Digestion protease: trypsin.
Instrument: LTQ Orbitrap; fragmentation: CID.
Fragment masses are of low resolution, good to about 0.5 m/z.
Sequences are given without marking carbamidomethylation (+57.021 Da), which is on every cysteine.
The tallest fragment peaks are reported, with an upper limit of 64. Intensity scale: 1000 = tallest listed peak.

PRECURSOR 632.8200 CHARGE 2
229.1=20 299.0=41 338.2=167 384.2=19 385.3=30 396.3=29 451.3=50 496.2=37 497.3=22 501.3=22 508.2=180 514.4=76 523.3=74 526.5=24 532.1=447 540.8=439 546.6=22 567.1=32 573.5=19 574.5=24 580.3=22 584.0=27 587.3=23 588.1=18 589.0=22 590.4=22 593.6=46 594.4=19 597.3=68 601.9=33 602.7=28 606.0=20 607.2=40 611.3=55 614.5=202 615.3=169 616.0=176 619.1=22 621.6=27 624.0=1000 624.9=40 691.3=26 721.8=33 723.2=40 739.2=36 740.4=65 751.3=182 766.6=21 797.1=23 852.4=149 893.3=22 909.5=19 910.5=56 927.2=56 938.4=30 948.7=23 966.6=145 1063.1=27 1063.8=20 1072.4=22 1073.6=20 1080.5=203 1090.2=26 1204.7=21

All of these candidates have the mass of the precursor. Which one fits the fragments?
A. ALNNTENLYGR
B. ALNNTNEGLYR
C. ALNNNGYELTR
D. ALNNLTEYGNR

Result: B, ALNNTNEGLYR. Matched b and y ions by option: 10 for A, 13 for B, 8 for C and 9 for D.

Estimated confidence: near certain, 99%
Peak identities: 338.2 y2, 451.3 y3, 508.2 y4, 751.3 y6, 852.4 y7, 966.6 y8, 1080.5 y9, 540.8 y9²⁺, 597.3 y10²⁺, 299.0 b3, 514.4 b5, 532.1 y9-H2O²⁺, 396.3 b4-NH3, 496.2 b5-H2O, 611.3 b6-NH3, 739.2 b7-H2O, 740.4 b7-NH3, 909.5 b9-H2O, 910.5 b9-NH3, 1072.4 b10-H2O, 385.3 a4, 624.0 prec-H2O²⁺